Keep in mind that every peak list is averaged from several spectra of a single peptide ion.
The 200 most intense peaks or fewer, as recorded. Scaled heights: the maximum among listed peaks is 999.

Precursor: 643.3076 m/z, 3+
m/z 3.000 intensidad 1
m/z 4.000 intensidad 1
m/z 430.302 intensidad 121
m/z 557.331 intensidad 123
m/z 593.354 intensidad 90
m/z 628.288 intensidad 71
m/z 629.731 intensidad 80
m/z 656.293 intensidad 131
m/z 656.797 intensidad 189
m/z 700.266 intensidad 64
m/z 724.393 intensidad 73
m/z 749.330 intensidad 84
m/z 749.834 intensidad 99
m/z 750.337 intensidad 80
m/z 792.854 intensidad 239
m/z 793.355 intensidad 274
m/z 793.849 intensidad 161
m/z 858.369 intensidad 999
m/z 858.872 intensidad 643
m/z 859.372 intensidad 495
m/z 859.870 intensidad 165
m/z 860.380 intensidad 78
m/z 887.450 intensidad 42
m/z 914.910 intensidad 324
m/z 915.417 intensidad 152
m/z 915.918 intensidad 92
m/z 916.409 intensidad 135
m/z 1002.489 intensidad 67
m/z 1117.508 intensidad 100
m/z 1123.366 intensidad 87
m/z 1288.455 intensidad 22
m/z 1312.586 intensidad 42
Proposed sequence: VLMSWGHDDYMYLVAK
Estimated confidence: confident, 99%
Modified residues: none
Molecular formula: C89H130N20O24S2
Theoretical neutral mass: 1926.9008 Da
Explained intensity: 86%
Order not shown by the fragments: G6-H7, L13-K16
What each peak is:
y4: 430.30
y5: 593.35
y6: 724.39
y7: 887.45
y8: 1002.49
y9: 1117.51
y11++: 656.29
y12++: 749.33
y13++: 792.85
y14++: 858.37
y15++: 914.91
b7-H2O: 793.36
y11++ isotope: 656.80
y12++ isotope: 749.83
y12++ 2nd isotope: 750.34
y14++ isotope: 858.87
y14++ 2nd isotope: 859.37
y14++ 3rd isotope: 859.87
y15++ isotope: 915.42
y15++ 2nd isotope: 915.92
y15++ 3rd isotope: 916.41

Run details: The sample was sourced from Zea mays. The experiment used CID for fragmentation.